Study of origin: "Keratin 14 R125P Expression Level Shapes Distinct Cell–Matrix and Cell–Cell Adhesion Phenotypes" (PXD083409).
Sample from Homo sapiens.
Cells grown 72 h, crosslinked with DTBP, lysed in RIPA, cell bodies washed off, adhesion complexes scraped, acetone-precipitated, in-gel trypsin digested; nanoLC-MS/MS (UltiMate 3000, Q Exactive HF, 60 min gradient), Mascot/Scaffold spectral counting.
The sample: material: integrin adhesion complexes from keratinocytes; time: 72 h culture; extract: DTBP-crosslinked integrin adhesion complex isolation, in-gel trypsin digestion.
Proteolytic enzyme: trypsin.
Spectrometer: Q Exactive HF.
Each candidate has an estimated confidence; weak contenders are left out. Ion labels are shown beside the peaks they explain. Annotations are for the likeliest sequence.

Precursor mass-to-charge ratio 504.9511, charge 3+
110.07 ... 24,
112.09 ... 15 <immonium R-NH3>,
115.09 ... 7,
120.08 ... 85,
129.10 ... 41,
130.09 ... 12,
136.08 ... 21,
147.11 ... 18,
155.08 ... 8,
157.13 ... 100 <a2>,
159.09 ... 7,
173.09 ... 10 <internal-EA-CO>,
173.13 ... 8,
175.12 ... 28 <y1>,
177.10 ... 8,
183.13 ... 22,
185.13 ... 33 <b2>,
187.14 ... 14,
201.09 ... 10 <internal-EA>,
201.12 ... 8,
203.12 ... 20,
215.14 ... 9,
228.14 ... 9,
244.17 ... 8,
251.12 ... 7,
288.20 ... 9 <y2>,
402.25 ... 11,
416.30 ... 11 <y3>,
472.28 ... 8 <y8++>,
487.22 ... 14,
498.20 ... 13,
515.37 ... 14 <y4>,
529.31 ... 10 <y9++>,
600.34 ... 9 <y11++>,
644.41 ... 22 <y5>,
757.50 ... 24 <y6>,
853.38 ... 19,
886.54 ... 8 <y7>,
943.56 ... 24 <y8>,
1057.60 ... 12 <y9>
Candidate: ALEAANGELEVKIR 0.99
Theoretical neutral mass: 1511.8308 Da; Precursor mass error: +0.5 ppm; Bonds covered: 11 of 13; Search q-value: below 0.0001; Protein: Keratin, type I cytoskeletal 19 (KRT19, P08727); Taxon: Homo sapiens; Measured neutral mass: 1511.831 Da